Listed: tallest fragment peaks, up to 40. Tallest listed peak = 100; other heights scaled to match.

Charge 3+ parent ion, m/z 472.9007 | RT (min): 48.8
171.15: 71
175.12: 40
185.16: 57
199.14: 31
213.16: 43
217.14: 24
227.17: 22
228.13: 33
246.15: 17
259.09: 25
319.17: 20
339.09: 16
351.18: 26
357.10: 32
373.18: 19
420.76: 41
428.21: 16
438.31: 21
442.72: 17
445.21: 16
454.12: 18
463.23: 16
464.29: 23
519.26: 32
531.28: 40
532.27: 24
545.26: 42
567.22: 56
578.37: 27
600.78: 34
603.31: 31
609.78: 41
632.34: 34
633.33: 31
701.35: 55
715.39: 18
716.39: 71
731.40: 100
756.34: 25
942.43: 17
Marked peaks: 171.15 [a2], 175.12 [y1], 199.14 [b2], 319.17 [y3], 428.21 [y7++], 545.26 [y9++], 600.78 [y10-H2O++], 609.78 [y10++], 756.34 [y6], 942.43 [y8]
Candidates, best first:
1. VVEFSVDQH[Carbamidomethyl]GSR (more likely than not)
2. VVEFSVD[Carbamidomethyl]QHGSR (less likely)
The doubt is over which residue is modified.
Precursor neutral mass: 1415.680 Da

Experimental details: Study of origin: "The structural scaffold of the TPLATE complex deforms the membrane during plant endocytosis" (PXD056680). The sample derives from Arabidopsis thaliana. Protease for the digest: trypsin.